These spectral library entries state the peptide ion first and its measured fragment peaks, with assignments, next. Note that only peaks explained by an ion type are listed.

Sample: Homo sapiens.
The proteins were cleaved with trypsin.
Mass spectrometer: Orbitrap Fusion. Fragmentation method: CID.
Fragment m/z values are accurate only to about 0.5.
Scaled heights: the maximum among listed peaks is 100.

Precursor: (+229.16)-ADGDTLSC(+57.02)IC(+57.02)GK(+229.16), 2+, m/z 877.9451
(1339.47,48) = y10 | (1167.53,100) = y8 | (1162.27,14) = b9 |
(1049.39,14) = b8 | (868.72,35) = precursor-18^2 | (866.37,38) = y5 |
(706.15,19) = y4 | (689.31,16) = b5 | (593.37,30) = y3 |
(589.16,13) = b4+i | (588.23,68) = b4 | (416.25,41) = b2
Est. probability: 0.99

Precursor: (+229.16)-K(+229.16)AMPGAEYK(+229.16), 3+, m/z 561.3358
(894.38,19) = y6+i | (893.20,62) = y6 | (796.29,13) = y5 |
(789.32,22) = b3 | (668.28,15) = y3 | (653.97,12) = b8^2 |
(572.43,23) = b7^2 | (507.91,25) = b6^2 | (472.44,26) = b5^2 |
(447.29,43) = y6^2 | (395.36,100) = b3^2 | (377.27,12) = y1+i |
(376.33,64) = y1 | (329.68,49) = b2^2 | (294.37,14) = b1^2
Est. probability: 0.99

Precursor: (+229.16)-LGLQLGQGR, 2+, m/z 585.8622
(939.40,14) = b7 | (829.28,11) = y8+i | (828.18,50) = y8 |
(811.28,16) = b6 | (755.43,12) = b5+i | (754.29,26) = b5 |
(642.32,14) = b4+i | (641.38,48) = b4 | (577.09,100) = precursor-18^2 |
(530.20,13) = y5 | (513.39,27) = b3 | (400.14,15) = b2 |
(343.32,16) = b1
Est. probability: 0.99

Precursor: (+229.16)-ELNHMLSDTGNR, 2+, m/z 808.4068
(1441.67,14) = b11 | (1257.38,20) = y11 | (1169.24,93) = b8 |
(893.17,20) = y8 | (854.56,19) = b5 | (799.54,100) = precursor-18^2 |
(762.29,30) = y7 | (723.33,34) = b4 | (586.37,22) = b3 |
(562.26,27) = y5 | (447.22,91) = y4 | (359.34,17) = b1
Est. probability: 0.99

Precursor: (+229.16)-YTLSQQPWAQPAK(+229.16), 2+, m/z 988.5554
(1433.65,17) = b10+i | (1432.64,54) = b10 | (1369.58,22) = y10 |
(1304.40,24) = b9 | (1233.37,14) = b8 | (1154.29,11) = y8 |
(1027.41,19) = y7+i | (1026.27,73) = y7 | (979.90,47) = precursor-18^2 |
(950.42,100) = b6 | (929.26,12) = y6 | (822.22,25) = b5 |
(743.23,14) = y5 | (694.35,14) = b4 | (672.25,14) = y4 |
(655.31,17) = y4-17 | (607.31,16) = b3 | (544.32,70) = y3 |
(376.33,20) = y1
Est. probability: 0.99